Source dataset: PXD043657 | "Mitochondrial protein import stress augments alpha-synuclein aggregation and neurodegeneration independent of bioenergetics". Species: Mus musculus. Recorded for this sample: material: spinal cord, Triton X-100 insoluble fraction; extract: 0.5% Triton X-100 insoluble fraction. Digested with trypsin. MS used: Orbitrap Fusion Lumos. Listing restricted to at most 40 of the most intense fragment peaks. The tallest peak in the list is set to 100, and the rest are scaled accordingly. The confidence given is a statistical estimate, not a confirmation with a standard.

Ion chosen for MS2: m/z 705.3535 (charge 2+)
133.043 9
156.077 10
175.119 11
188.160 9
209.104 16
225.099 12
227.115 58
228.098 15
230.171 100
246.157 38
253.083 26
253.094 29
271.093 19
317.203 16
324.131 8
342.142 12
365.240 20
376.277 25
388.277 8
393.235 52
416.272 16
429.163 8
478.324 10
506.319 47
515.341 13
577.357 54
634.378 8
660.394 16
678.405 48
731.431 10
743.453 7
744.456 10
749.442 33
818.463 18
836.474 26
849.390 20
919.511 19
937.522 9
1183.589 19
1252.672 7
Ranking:
* (tmt)-YLATASTMDHA | confident, 99%
Modifications: a TMT 6/10/11-plex tag on the N-terminus
Formula: C58[13C]4H97N14[15N]O20S
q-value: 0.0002
Source protein: Myelin basic protein (Mbp, P04370)
Residues: 146-156
Organism: Mus musculus
Termini: one end was not made by the enzyme
Assigned peaks: 209.104: y2-H2O, 225.099: int(DH-CO), 227.115: y2, 230.171: whole tag, 253.094: int(DH), 324.131: y3-H2O, 342.142: y3, 365.240: a1, 393.235: b1, 478.324: a2, 506.319: b2, 577.357: b3, 660.394: b4-H2O, 678.405: b4, 731.431: b5-H2O, 749.442: b5, 818.463: b6-H2O, 836.474: b6, 919.511: b7-H2O, 937.522: b7, 1183.589: b9